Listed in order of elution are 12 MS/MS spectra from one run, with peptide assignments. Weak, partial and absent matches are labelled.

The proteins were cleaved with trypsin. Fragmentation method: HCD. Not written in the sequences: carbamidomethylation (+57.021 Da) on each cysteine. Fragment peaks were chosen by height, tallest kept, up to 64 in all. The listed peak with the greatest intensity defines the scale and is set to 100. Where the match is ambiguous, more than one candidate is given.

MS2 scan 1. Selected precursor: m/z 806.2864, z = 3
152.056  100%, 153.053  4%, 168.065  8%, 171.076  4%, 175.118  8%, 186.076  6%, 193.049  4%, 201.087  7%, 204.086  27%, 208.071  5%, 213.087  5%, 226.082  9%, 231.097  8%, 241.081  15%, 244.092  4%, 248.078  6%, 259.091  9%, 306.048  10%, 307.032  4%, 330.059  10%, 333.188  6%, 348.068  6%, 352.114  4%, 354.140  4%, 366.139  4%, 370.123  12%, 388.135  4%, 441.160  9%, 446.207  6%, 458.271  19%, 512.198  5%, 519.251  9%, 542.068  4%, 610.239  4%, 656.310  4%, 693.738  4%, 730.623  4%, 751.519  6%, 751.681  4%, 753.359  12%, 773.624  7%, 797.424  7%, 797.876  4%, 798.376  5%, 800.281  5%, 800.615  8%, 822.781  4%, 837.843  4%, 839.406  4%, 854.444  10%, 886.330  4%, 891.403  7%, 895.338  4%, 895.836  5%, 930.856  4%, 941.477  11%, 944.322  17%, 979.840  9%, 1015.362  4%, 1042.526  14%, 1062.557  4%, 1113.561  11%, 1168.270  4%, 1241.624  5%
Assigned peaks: y1+ +R at 175.118, y3+ +AS at 333.188, y5+ +GE at 519.251, y6+ +H at 656.310, y7+ +P at 753.359, y11++ at 610.239, y12++ +S(+79.97) at 693.738, y14++ +EE at 822.781, y17++ +GGE at 944.322, y18++ +A at 979.840, y19++ +A at 1015.362, b2+ +EE at 259.091, b3+ +E at 388.135, y17-H3PO4++ at 895.338, y18-H3PO4++ at 930.856, b2-H2O+ at 241.081, b3-H2O+ at 370.123, b4-H2O+ at 441.160, b5-H2O+ at 512.198, a2+ at 231.097, parent-H3PO4+++ at 773.624, parent-H2O+++ at 800.281, parent-NH3+++ at 800.615, internal GGE-H2O at 226.082, internal GGE at 244.092, y17-H3PO4++ isotope at 895.836
Possible identities:
- EEEAAGGEEES(+79.97)PDSS(+79.97)PHGEASR (75%)
- EEEAAGGEEES(+79.97)PDS(+79.97)SPHGEASR (20%)

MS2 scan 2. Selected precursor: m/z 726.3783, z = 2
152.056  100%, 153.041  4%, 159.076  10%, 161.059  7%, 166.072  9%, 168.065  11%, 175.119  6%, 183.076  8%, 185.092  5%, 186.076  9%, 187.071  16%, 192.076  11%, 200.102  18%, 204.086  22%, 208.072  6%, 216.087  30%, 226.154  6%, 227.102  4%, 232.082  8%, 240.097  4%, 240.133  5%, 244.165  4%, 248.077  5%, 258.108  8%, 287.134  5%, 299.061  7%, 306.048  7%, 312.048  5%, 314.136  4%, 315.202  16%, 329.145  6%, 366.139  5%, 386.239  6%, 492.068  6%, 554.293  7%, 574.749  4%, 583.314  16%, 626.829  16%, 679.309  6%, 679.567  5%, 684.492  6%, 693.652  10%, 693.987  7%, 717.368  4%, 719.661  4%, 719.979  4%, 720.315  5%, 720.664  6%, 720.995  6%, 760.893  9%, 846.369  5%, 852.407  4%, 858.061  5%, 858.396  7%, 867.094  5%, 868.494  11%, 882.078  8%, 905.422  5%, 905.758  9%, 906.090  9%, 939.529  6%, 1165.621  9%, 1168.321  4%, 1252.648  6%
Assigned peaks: y3+ +PAK at 315.202, y4+ +A at 386.239, y8+ at 868.494, y9+ +A at 939.529, y11+ +PE at 1165.621, y11++ at 583.314, y12+ +S at 1252.648, y12++ at 626.829, b2+ +AQ at 200.102, b3+ +S at 287.134, b2-NH3+ at 183.076, parent-H2O++ at 717.368, internal APA at 240.133, internal SPE at 314.136, internal QEA at 329.145, internal PKQEA at 554.293
Possible identities:
- AQSPEAPKQEAPAK (80%)

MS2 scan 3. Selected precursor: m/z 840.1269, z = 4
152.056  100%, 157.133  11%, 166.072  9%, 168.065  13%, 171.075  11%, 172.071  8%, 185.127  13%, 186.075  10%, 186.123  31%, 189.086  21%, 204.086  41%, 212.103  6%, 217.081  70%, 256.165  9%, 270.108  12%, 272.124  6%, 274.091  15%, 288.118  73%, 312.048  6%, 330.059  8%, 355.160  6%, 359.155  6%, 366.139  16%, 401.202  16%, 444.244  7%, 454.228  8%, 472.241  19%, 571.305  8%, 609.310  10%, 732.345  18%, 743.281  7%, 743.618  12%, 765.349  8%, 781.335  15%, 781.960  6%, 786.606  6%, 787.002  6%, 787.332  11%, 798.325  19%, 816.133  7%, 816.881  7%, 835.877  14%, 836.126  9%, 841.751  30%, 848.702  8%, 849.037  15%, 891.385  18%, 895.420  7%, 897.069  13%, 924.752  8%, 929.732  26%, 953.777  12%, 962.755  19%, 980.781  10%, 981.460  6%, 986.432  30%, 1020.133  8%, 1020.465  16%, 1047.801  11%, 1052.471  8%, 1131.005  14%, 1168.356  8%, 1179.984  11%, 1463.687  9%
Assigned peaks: y13++ at 781.335, y21++ at 1179.984, y21+++ at 787.002, y23+++ +GK at 848.702, y25+++ +GA at 891.385, y26+++ +D at 929.732, y27+++ +V at 962.755, y28+++ +A at 986.432, y30+++ +AL at 1047.801, b2+ +SE at 217.081, b3+ +A at 288.118, b4+ +L at 401.202, b5+ +A at 472.241, b6+ +V at 571.305, y5-H3PO4+ at 609.310, y9-H3PO4+ at 1052.471, y13-H3PO4+ at 1463.687, y13-H3PO4++ at 732.345, y21-H3PO4++ at 1131.005, b3-H2O+ at 270.108, b5-H2O+ at 454.228, a2+ at 189.086, a5+ at 444.244, parent-NH3++++ at 835.877, internal AL-CO at 157.133, internal AL at 185.127, internal GK at 186.123, internal ALA at 256.165, internal VDG at 272.124, internal PGAE at 355.160, y21+++ isotope at 787.332, parent-NH3++++ isotope at 836.126, y23+++ isotope at 849.037
Possible identities:
- SEALAVDGAGKPGAEEAQDPEGKGEQEHS(+79.97)QQK (75%)

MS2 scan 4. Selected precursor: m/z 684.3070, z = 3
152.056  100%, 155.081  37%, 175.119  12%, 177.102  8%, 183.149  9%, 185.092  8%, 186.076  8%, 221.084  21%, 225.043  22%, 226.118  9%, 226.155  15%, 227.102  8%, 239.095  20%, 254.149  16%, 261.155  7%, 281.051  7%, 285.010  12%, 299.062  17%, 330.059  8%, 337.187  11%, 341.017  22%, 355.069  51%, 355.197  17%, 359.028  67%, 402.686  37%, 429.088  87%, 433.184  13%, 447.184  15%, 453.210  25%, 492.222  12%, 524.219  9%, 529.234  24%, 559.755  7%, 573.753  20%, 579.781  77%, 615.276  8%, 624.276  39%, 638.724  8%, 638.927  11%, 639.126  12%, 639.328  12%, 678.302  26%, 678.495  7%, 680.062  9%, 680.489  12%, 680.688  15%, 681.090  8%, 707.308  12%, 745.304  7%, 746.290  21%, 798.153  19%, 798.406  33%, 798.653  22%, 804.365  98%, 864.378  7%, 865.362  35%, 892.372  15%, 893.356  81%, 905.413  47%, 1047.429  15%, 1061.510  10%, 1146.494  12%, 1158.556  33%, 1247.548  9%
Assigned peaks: y2+ +NK at 261.155, y4+ +CA at 492.222, y6+ +SQ at 707.308, y7+ +P at 804.365, y7++ at 402.686, y8+ +T at 905.413, y8++ at 453.210, y10+ +GV at 1061.510, y11+ +P at 1158.556, y11++ at 579.781, b4+ at 529.234, b6+ +CG at 746.290, b7+ +F at 893.356, b7++ at 447.184, b9+ +PG at 1047.429, b9++ at 524.219, b10+ +V at 1146.494, b10++ at 573.753, b11+ +T at 1247.548, b11++ at 624.276, b11-H2O++ at 615.276, a7+ at 865.362, parent-H2O+++ at 678.302, internal PG at 155.081, internal PS at 185.092, internal PGV at 254.149, internal PGVT at 355.197
Possible identities:
- ERQN(+0.98)CGFPGVTPSQCANK (90%)
- ERQ(+0.98)NCGFPGVTPSQCANK (10%)
Precursor mass error: -0.2 ppm
Cleavages seen: 10 of 17

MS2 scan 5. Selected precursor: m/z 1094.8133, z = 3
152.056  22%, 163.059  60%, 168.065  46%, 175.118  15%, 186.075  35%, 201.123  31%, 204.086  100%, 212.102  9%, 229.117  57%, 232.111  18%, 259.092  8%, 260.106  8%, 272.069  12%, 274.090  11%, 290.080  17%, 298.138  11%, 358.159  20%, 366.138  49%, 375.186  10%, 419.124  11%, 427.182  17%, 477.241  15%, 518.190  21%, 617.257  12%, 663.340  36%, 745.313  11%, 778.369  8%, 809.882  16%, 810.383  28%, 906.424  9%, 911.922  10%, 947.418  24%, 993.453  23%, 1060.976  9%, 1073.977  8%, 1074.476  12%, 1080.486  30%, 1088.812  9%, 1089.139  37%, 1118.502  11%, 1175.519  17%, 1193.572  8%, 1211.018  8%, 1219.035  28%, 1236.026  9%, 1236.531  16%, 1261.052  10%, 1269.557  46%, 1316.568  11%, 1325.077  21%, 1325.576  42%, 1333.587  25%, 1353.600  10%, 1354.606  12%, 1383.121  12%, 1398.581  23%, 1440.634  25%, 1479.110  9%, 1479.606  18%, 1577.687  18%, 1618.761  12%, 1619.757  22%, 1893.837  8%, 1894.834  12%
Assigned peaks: y1+ +R at 175.118, y4+ +NTS at 477.241, y6+ +SV at 663.340, y7+ +D at 778.369, y8+ +Q at 906.424, y9+ +S at 993.453, y10+ +S at 1080.486, y11+ +L at 1193.572, y12+ +C at 1353.600, y13+ +S at 1440.634, y17+ at 1893.837, y17++ at 947.418, y19++ +NI at 1060.976, y20++ +N(+0.98) at 1118.502, y21++ +N at 1175.519, y22++ +S at 1219.035, y23++ +T at 1269.557, y24++ +Q at 1333.587, y25++ +V at 1383.121, b2+ +VE at 229.117, b3+ +E at 358.159, b4+ +C at 518.190, b5+ +V at 617.257, b6+ +Q at 745.313, y23-NH3++ at 1261.052, y24-NH3++ at 1325.077, a2+ at 201.123, parent-H2O+++ at 1088.812, parent-NH3+++ at 1089.139, internal CV-CO at 232.111, internal EE at 259.092, internal CV at 260.106, internal EC-H2O at 272.069, internal EC at 290.080, internal EEC at 419.124, y24-NH3++ isotope at 1325.576, y12+ isotope at 1354.606, y17+ isotope at 1894.834
Possible identities:
- VEECVQTSNN(+0.98)NISTQHSCLSSQDSVNTSR (75%)
- VEECVQTSNNN(+0.98)ISTQHSCLSSQDSVNTSR (10%)
- VEECVQTSN(+0.98)NNISTQHSCLSSQDSVNTSR (10%)

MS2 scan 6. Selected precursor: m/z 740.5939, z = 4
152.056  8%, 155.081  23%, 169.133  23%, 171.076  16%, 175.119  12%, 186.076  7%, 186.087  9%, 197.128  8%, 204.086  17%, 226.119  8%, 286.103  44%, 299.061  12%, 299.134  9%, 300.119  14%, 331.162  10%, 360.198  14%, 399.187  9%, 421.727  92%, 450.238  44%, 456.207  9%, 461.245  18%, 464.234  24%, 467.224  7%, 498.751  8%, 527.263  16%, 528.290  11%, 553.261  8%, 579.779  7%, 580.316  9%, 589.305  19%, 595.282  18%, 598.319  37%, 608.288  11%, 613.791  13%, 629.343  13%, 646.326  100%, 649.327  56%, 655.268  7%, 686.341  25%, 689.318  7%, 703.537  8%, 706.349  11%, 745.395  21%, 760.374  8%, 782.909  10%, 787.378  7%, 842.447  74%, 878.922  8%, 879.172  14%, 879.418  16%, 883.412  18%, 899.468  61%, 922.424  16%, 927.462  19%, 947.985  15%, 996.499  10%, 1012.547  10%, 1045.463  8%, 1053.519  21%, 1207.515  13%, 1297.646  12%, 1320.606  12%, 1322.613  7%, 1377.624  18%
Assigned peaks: y1+ +R at 175.119, y6+ at 528.290, y7+ +T at 629.343, y10+ +P(+15.99)GQ at 927.462, y10++ at 464.234, y13++ +P(+15.99)GE at 613.791, y19++ at 883.412, b2+ +GP at 155.081, b6+ at 467.224, b8+ +GA at 595.282, b15+ at 1322.613
Possible identities:
- GPP(+15.99)GAAGAP(+15.99)GPQGFQGPAGEP(+15.99)GEP(+15.99)GQTGPAGAR (30%)

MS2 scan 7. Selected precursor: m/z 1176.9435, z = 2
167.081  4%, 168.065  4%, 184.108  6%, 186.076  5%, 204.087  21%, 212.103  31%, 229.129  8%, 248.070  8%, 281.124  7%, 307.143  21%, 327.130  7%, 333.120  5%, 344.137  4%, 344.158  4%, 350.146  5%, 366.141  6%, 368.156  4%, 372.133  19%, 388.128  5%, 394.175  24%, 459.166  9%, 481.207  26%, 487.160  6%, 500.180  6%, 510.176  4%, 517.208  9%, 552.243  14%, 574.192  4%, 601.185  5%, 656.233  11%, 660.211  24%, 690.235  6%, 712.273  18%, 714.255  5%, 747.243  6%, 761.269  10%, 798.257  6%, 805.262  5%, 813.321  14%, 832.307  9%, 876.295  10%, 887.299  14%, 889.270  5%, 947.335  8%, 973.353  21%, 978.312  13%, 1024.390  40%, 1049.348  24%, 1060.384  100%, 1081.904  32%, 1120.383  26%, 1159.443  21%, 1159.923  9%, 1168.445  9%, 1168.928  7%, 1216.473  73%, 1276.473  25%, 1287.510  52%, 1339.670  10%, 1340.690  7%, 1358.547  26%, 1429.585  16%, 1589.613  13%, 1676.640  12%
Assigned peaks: y2+ +CK at 307.143, b3+ +DPN at 327.130, b4+ +C at 487.160, b5+ +S at 574.192, b7+ +CA at 805.262, b8+ +A at 876.295, a4+ at 459.166
Possible identities:
- DPNCSCAAGVSCTCAGSCKCK as its M+3 isotope (75%)

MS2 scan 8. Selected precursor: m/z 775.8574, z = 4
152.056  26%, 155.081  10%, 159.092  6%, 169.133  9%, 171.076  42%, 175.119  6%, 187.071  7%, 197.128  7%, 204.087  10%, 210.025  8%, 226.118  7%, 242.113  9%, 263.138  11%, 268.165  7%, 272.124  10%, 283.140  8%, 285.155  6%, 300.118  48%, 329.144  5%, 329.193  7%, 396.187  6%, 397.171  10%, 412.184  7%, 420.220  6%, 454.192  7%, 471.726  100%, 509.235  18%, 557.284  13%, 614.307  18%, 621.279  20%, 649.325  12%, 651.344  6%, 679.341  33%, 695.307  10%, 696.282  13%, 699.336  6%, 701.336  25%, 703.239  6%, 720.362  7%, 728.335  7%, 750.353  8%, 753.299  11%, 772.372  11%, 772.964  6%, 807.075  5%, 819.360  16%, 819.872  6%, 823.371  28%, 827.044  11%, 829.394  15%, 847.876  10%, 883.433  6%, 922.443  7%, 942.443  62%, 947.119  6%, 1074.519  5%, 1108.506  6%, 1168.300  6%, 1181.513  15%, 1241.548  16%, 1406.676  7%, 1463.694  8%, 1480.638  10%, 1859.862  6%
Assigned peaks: y1+ +R at 175.119, y3+ +GP at 329.193, y5+ +PM at 557.284, y6+ +G at 614.307, y7+ +S at 701.336, y8+ +A at 772.372, y9+ +G at 829.394, y10+ +P(+15.99) at 942.443, y10++ at 471.726, y13+ +P(+15.99)GE at 1241.548, y13++ at 621.279, y17++ at 819.360, y18++ +G at 847.876, b3+ +GLP at 268.165, b8+ at 679.341, b12+ at 1074.519, b15+ +GFQ at 1406.676, b16+ +G at 1463.694, b20+ at 1859.862, b5-H2O+ at 420.220, a8+ at 651.344, internal PG at 155.081, internal GP(+15.99) at 171.076, internal GE at 187.071, internal PQ at 226.118, internal P(+15.99)GA at 242.113, internal GPQ at 283.140, internal P(+15.99)GE at 300.118, internal P(+15.99)GAS at 329.144, internal P(+15.99)GPQ at 396.187, internal PP(+15.99)GE at 397.171, internal P(+15.99)GAP(+15.99)G at 412.184, internal PGP(+15.99)P(+15.99)GA at 509.235
Possible identities:
- GLPGP(+15.99)P(+15.99)GAP(+15.99)GPQGFQGPP(+15.99)GEP(+15.99)GEP(+15.99)GASGPMGPR (30%)
- GLP(+15.99)GPP(+15.99)GAP(+15.99)GPQGFQGP(+15.99)PGEP(+15.99)GEP(+15.99)GASGPMGPR (10%)

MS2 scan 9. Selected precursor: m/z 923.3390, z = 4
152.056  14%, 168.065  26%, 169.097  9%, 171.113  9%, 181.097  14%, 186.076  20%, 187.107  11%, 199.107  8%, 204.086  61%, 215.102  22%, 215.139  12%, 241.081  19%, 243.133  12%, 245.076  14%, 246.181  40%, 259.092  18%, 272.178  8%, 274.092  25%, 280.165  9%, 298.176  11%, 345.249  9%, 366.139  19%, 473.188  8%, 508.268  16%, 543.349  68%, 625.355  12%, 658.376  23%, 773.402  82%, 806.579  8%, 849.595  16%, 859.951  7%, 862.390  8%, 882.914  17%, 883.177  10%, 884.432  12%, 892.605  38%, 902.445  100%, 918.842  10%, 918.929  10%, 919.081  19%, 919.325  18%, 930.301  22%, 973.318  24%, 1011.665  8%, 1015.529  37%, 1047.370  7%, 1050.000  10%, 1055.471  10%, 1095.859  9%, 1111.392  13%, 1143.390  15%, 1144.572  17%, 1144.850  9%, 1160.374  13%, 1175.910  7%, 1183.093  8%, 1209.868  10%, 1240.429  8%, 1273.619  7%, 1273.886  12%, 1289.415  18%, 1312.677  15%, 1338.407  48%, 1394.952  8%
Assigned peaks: y2+ +VK at 246.181, y3+ +V at 345.249, y5+ +PT at 543.349, y5++ at 272.178, y6+ +D at 658.376, y7+ +D at 773.402, y8+ +E at 902.445, y9+ +L at 1015.529, y9++ at 508.268, y10+ +E at 1144.572, y11+ +E at 1273.619, b2+ +VD at 215.102, b4+ +EE at 473.188, b18++ at 1144.850, b19+++ +E at 806.579, b20++ +E at 1273.886, b20+++ at 849.595, b21++ +E at 1338.407, b21+++ at 892.605, b22++ +L at 1394.952, b22+++ at 930.301, b23+++ +E at 973.318, b24+++ +D at 1011.665, b25+++ +D at 1050.000, y4-NH3++ at 215.139, y8-H2O+ at 884.432, b18-H3PO4++ at 1095.859, b19-H3PO4++ at 1160.374, b21-H3PO4++ at 1289.415, a2+ at 187.107, parent-H2O++++ at 918.842, parent-NH3++++ at 919.081, internal PT-CO at 171.113, internal PT-H2O at 181.097, internal PT at 199.107, internal EE-H2O at 241.081, internal EL at 243.133, internal DE at 245.076, internal EE at 259.092, internal PTV-H2O at 280.165, internal PTV at 298.176, parent-NH3++++ isotope at 919.325
Possible identities:
- VDEEDSDEES(+79.97)HHDEMS(+79.97)EQEEELEDDPTVVK (40%)
- VDEEDS(+79.97)DEESHHDEMS(+79.97)EQEEELEDDPTVVK (25%)
- VDEEDS(+79.97)DEES(+79.97)HHDEMSEQEEELEDDPTVVK (20%)

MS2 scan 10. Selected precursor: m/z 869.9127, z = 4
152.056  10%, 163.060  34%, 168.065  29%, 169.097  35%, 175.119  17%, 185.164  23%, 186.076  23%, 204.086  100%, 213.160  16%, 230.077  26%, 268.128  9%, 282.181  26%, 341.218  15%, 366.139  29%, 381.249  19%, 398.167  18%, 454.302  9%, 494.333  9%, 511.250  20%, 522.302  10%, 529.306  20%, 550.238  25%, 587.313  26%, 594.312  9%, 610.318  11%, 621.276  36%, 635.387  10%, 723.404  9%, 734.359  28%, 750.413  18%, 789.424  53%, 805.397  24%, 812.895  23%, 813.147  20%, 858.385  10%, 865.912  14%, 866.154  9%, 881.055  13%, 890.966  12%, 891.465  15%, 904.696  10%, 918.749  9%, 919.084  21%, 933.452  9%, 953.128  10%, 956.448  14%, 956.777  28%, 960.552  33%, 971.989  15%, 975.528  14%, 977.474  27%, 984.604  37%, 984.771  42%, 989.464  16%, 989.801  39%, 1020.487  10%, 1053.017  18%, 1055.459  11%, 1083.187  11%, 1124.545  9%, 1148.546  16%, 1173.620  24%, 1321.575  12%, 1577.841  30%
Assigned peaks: y1+ +R at 175.119, y4+ +SCQ at 550.238, y5+ +A at 621.276, y6+ +L at 734.359, y7+ +A at 805.397, y8+ +Q at 933.452, y9+ +S at 1020.487, y11+ +GA at 1148.546, y24+++ at 881.055, y25+++ +I at 918.749, y26+++ +I at 956.448, y27+++ +V at 989.464, y30+++ +PAI at 1083.187, b2+ +N(+0.98)N at 230.077, b4+ +PA at 398.167, b5+ +I at 511.250, b6+ +V at 610.318, b7+ +I at 723.404, b18-H2O++ at 977.474, internal PAI at 282.181, internal PAIV at 381.249, internal PAIVI at 494.333, y25+++ isotope at 919.084, y26+++ isotope at 956.777, y27+++ isotope at 989.801
Possible identities:
- N(+0.98)NPAIVIIGNNGQIHYDHQNDGASQALASCQR (55%)
- NN(+0.98)PAIVIIGNNGQIHYDHQNDGASQALASCQR (30%)

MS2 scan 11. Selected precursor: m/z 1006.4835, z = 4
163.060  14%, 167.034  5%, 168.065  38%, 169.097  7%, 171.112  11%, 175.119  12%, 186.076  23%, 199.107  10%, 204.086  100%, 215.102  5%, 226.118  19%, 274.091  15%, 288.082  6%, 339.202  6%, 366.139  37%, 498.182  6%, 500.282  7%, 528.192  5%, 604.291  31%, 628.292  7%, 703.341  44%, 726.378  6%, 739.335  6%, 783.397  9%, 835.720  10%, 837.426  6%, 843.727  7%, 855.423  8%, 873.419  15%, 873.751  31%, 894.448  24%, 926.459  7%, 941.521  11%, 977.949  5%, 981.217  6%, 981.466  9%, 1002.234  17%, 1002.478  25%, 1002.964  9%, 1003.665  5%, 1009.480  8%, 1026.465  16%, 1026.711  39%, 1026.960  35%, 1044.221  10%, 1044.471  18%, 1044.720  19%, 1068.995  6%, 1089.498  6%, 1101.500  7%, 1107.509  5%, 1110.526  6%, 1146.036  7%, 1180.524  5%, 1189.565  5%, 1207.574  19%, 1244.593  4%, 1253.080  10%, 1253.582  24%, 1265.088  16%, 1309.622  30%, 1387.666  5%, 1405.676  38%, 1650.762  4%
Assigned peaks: y1+ +R at 175.119, y7+ at 837.426, y8+ +G at 894.448, y9+ +D at 1009.480, y10+ +T at 1110.526, y11+ +P at 1207.574, y11++ at 604.291, y13+ +PT at 1405.676, y13++ at 703.341, y30++ at 1650.762, b2+ +VD at 215.102, b23++ at 1253.080, b23+++ at 835.720, b24++ +I at 1309.622, b24+++ at 873.419, y11-H2O+ at 1189.565, y13-H2O+ at 1387.666, y20-NH3++ at 1101.500, parent-NH3++++ at 1002.234, internal IPQ at 339.202, b24+++ isotope at 873.751, parent-NH3++++ isotope at 1002.478, b23++ isotope at 1253.582
Possible identities:
- VDIPQLGVSDKENNSAHNEQNSQIPTPTDGPSFTVMR (90%)
Precursor mass error: -0.7 ppm
Cleavages seen: 10 of 36
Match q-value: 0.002

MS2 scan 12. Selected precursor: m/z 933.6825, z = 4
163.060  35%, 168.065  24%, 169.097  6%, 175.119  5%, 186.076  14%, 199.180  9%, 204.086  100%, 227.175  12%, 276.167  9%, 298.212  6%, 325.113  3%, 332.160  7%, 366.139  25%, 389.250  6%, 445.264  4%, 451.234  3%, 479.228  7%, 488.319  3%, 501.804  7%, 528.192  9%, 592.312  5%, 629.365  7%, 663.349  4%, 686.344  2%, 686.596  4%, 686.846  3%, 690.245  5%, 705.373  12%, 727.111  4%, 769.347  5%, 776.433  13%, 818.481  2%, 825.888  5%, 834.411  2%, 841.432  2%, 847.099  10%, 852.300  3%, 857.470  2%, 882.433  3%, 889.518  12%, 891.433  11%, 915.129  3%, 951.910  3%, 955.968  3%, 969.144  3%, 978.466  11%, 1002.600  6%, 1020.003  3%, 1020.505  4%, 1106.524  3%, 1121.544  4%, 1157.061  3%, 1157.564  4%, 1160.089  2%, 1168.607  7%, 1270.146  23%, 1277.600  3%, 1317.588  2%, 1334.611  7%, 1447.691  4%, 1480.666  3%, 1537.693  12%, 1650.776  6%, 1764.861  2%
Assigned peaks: y1+ +R at 175.119, y12+ at 1537.693, y12++ at 769.347, y13+ +L at 1650.776, y13++ at 825.888, b11-H3PO4+ at 1106.524
Possible identities:
- YS(+79.97)IDGTFLAVGSHDNFIYLYVVSENGRKY(+79.97)SR as its M+1 isotope (10%)
- YS(+79.97)IDGTFLAVGSHDNFIYLY(+79.97)VVSENGRKYSR as its M+1 isotope (10%)
- YS(+79.97)IDGTFLAVGSHDNFIYLYVVSENGRKYS(+79.97)R as its M+1 isotope (5%)
- YS(+79.97)IDGTFLAVGSHDNFIYLYVVS(+79.97)ENGRKYSR as its M+1 isotope (5%)